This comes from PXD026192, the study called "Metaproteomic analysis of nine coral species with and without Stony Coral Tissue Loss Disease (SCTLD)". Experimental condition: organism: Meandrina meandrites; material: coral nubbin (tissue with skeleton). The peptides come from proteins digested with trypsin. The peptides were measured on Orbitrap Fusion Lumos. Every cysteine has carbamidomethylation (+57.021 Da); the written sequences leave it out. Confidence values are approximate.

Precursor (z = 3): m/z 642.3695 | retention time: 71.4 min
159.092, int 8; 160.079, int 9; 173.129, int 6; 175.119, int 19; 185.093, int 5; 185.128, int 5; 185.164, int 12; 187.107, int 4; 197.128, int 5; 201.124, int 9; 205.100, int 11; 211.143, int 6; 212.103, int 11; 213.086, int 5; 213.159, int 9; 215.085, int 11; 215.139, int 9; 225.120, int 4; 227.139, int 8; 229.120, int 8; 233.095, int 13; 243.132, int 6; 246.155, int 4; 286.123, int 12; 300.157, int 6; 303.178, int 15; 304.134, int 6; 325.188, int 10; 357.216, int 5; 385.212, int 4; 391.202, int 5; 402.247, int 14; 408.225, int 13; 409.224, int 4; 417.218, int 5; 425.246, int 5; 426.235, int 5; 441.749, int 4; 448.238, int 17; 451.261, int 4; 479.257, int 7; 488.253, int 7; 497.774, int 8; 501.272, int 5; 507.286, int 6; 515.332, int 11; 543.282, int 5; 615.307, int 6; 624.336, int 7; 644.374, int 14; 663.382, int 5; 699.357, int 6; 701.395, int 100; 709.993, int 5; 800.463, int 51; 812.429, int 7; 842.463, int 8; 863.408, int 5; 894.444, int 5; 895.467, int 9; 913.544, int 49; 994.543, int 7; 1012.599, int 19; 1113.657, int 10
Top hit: MTAIAPNLTVLVGELVGAR (0.99)
Modified residues: none
Chemical formula: C85H149N23O25S
Theoretical neutral mass: 1924.0816 Da
Precursor error: +2.6 ppm
Bond coverage: 16 of 18
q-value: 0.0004
Stretches of unproven order: M1-T2, P6-N7
Annotation: 173.129 int(TV-CO); 175.119 y1; 185.128 int(AI); 185.164 int(VL-CO); 197.128 int(LT-H2O); 201.124 int(TV); 205.100 a2; 212.103 int(PN); 213.159 int(VL); 215.085 b2-H2O; 215.139 int(LT); 233.095 b2; 243.132 int(EL); 246.155 y2; 286.123 b3-H2O; 300.157 int(GEL); 303.178 y3; 304.134 b3; 325.188 int(PNL); 357.216 int(TAIA); 385.212 y4-NH3; 402.247 y4; 417.218 b4; 426.235 int(PNLT); 488.253 b5; 515.332 y5; 644.374 y6; 699.357 b7; 701.395 y7; 800.463 y8; 812.429 b8; 895.467 b9-H2O; 913.544 y9; 994.543 b10-H2O; 1012.599 y10; 1113.657 y11